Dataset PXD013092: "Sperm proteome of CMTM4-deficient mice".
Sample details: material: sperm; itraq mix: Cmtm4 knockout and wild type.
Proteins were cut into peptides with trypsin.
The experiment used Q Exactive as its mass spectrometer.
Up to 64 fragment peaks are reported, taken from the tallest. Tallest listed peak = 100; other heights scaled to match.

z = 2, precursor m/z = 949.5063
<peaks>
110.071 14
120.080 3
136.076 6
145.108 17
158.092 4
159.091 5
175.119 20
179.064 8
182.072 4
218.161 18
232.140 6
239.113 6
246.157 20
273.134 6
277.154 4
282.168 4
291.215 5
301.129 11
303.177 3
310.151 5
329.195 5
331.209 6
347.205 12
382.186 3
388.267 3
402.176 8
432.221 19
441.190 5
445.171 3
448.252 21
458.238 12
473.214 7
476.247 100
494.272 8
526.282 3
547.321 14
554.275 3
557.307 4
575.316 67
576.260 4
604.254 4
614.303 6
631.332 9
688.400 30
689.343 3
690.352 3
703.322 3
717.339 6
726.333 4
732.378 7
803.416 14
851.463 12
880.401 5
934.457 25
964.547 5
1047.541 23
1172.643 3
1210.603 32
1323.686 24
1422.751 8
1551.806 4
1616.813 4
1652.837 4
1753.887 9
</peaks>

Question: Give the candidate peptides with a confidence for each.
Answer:
- (itraq4)-TTEVLYIMATHYVGR, probable

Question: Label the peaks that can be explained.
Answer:
110.071,imm(H)
136.076,imm(Y)
145.108,cleaved tag
158.092,y1-NH3
175.119,y1
218.161,a1
232.140,y2
239.113,TH internal
246.157,b1
273.134,HY-CO internal
277.154,LY internal
301.129,HY internal
310.151,ATH internal
329.195,b2-H2O
331.209,y3
347.205,b2
402.176,THY internal
441.190,MATH internal
448.252,a3
458.238,b3-H2O
473.214,ATHY internal
476.247,b3
494.272,y4
547.321,a4
557.307,b4-H2O
575.316,b4
614.303,y5-NH3
631.332,y5
688.400,b5
732.378,y6
803.416,y7
851.463,b6
934.457,y8
964.547,b7
1047.541,y9
1210.603,y10
1323.686,y11
1422.751,y12
1551.806,y13
1652.837,y14

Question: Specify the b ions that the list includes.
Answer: b1, b2, b3, b4, b5, b6 and b7.

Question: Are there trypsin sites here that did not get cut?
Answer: None present.

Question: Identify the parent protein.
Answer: Radial spoke head 14 homolog (Rsph14, Q9D3W1), residues 87 to 101.

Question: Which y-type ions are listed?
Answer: y1, y2, y3, y4, y5, y6, y7, y8, y9, y10, y11, y12, y13 and y14.